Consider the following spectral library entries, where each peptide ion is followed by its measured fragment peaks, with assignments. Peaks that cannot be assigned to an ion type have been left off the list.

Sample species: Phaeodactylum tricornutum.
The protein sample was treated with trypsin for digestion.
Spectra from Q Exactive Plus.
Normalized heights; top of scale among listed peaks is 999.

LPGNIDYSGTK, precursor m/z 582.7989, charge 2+
84.081: 400 "imm. K-NH3", 86.097: 999 "imm. L/I", 87.056: 134 "imm. N", 88.039: 111 "imm. D", 129.102: 519 "y1-H2O", 130.086: 144 "y1-NH3", 136.075: 308 "imm. Y", 147.112: 184 "y1", 183.148: 94 "a2", 211.143: 60 "b2"
269.123: 156 "PGN internal", 354.213: 61 "a4", 382.207: 60 "b4", 392.215: 73 "y4", 526.254: 312 "y10 2+", 555.274: 148 "y5", 670.299: 164 "y6", 783.392: 102 "y7", 954.446: 215 "y9"
Confidence in the match: almost certain

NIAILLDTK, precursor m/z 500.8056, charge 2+
74.060: 35 "imm. T", 84.081: 126 "imm. K-NH3", 86.097: 999 "imm. L/I", 87.056: 47 "a1", 88.040: 150 "imm. D", 129.102: 301 "y1-H2O", 130.086: 58 "y1-NH3", 147.112: 117 "y1", 157.133: 84 "IA-CO internal", 185.128: 137 "IA internal"
199.180: 66 "IL-CO internal", 200.139: 923 "a2", 201.123: 38 "LD-CO internal", 211.108: 24 "b2-NH3", 217.081: 16 "DT internal", 227.175: 73 "IL internal", 228.134: 223 "b2", 229.118: 25 "LD internal", 230.149: 46 "y2-H2O", 248.160: 268 "y2"
282.144: 26 "b3-NH3", 298.211: 156 "IAI internal", 299.170: 104 "b3", 330.166: 21 "LDT internal", 342.201: 84 "LLD internal", 345.176: 29 "y3-H2O", 363.186: 116 "y3", 411.297: 17 "IAIL internal", 458.259: 24 "y4-H2O", 476.270: 122 "y4"
589.355: 116 "y5", 702.437: 78 "y6", 773.473: 220 "y7"
Confidence in the match: almost certain

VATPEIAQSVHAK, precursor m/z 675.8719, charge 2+
101.071: 179 "imm. Q", 102.055: 115 "imm. E", 110.071: 255 "imm. H", 129.102: 544 "y1-H2O", 130.086: 98 "y1-NH3", 143.117: 340 "a2", 147.112: 162 "y1", 155.081: 77 "AT-H2O internal", 171.112: 999 "b2", 173.091: 132 "AT internal"
181.096: 105 "TP-H2O internal", 185.128: 44 "IA internal", 199.107: 350 "TP internal", 209.103: 46 "HA internal", 218.148: 156 "y2", 227.101: 379 "PE internal", 272.158: 161 "b3", 340.185: 132 "PEI internal", 355.206: 276 "y3", 540.293: 593 "y10 2+"
541.305: 120 "y5", 581.808: 121 "y11-H2O 2+", 590.817: 150 "y11 2+", 617.326: 95 "y12-H2O 2+", 669.360: 117 "y6", 740.401: 491 "y7", 853.483: 358 "y8", 982.521: 204 "y9", 1079.584: 469 "y10"
Confidence in the match: almost certain

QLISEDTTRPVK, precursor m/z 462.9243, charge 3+
101.071: 224 "a1", 102.055: 341 "imm. E", 129.102: 794 "y1-H2O", 130.086: 794 "y1-NH3", 147.112: 688 "y1", 169.133: 227 "PV-CO internal", 173.128: 254 "IS-CO internal", 189.086: 824 "SE-CO internal", 197.128: 999 "PV internal", 199.071: 155 "SE-H2O internal"
201.123: 183 "IS internal", 214.154: 639 "a2", 217.081: 637 "SE internal", 224.138: 831 "b2-H2O", 225.122: 142 "b2-NH3", 242.149: 127 "b2", 332.107: 196 "SED internal", 337.222: 222 "b3-H2O", 343.233: 242 "y3", 351.217: 234 "y6 2+"
408.731: 205 "y7 2+", 424.253: 128 "b4-H2O", 456.918: 178 "prec-H2O 3+", 473.251: 179 "y8 2+", 474.230: 111 "DTTR internal", 499.331: 156 "y4", 513.761: 173 "b9-H2O 2+", 516.767: 996 "y9 2+", 553.294: 164 "b5-H2O", 562.291: 109 "b10-H2O 2+"
600.380: 461 "y5", 668.323: 222 "b6-H2O", 701.427: 601 "y6", 798.444: 133 "y7-H2O", 799.427: 108 "y7-NH3", 816.453: 963 "y7", 945.495: 237 "y8", 1032.527: 521 "y9"
Confidence in the match: almost certain